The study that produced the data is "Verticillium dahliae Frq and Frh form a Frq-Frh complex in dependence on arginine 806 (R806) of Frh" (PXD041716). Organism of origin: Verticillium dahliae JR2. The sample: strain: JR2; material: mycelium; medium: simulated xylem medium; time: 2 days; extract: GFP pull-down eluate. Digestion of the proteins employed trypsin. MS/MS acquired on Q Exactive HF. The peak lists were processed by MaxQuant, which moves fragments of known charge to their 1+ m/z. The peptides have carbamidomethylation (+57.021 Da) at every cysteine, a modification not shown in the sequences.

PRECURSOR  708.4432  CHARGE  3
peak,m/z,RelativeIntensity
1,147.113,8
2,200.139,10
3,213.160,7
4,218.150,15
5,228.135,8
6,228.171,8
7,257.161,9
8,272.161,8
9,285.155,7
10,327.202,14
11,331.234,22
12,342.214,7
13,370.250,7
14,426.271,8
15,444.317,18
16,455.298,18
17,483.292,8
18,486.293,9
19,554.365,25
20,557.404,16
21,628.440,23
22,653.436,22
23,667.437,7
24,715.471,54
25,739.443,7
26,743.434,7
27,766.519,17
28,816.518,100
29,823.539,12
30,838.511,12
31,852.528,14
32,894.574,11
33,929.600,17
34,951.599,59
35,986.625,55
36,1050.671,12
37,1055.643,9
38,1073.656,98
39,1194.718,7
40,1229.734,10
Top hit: VKNIVVLGAGVSGLTSALLLAK [0.99]
Calculated mass: 2122.3089 Da
Error: -0.5 ppm
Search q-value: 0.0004
Neutral mass: 2122.308 Da
Fragment annotation:
816.518	y8
1073.656	y11
951.599	b10
986.625	y10
715.471	y7
554.365	b5
628.440	y6
331.234	y3
653.436	b6
444.317	y4
455.298	b4
766.519	b7
929.600	y9
557.404	y5
218.150	y2
327.202	internal NIV
1050.671	b11
823.539	b8
894.574	b9
200.139	y2-H2O
1229.734	y13
1055.643	y11-H2O
228.135	internal NI
228.171	b2
426.271	internal NIVV
147.113	y1
272.161	internal GLT
1194.718	b13
739.443	b16-H2O++
213.160	internal IV
342.214	b3
285.155	internal GAGV